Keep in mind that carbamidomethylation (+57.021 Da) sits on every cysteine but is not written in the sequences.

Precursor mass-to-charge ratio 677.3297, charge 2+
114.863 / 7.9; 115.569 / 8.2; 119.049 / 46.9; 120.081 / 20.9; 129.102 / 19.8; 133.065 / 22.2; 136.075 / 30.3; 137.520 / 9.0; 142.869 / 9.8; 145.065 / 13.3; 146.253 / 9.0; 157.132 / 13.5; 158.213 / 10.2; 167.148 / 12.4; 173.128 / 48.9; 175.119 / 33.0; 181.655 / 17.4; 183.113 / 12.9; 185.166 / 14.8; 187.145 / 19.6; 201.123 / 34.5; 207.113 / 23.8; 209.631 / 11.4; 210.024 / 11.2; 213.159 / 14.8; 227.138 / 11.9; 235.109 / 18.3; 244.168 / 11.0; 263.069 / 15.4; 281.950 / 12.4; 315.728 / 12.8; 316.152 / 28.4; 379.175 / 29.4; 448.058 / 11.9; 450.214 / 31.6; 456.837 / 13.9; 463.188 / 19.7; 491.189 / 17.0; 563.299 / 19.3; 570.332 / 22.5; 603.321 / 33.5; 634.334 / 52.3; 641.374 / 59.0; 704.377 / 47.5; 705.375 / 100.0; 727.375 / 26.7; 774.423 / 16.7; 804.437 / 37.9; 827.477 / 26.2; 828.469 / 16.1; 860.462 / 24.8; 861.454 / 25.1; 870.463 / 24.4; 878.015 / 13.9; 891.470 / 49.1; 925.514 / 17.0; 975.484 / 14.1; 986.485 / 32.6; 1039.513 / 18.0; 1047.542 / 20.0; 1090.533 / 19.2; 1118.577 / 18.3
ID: SLDM(ox)SVAALAGM(ox)R
Estimated confidence: 99%
Precursor error: +1.5 ppm | Precursor neutral mass: 1352.645 Da | Order taken from the database: S1-L2, G11-M12
Explained peaks: 173.128 -> a2, 175.119 -> y1, 183.113 -> b2-H2O, 201.123 -> b2, 316.152 -> b3, 379.175 -> y3, 450.214 -> y4, 463.188 -> b4, 563.299 -> y5, 570.332 -> y6-CH4SO, 634.334 -> y6, 641.374 -> y7-CH4SO, 705.375 -> y7, 804.437 -> y8, 827.477 -> y9-CH4SO, 891.470 -> y9, 975.484 -> b10

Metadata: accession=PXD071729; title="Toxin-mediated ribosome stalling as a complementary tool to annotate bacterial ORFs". Sampled organism(s): Mycobacterium tuberculosis H37Rv. The proteins were cleaved with trypsin. Instrument for these spectra: Orbitrap Eclipse.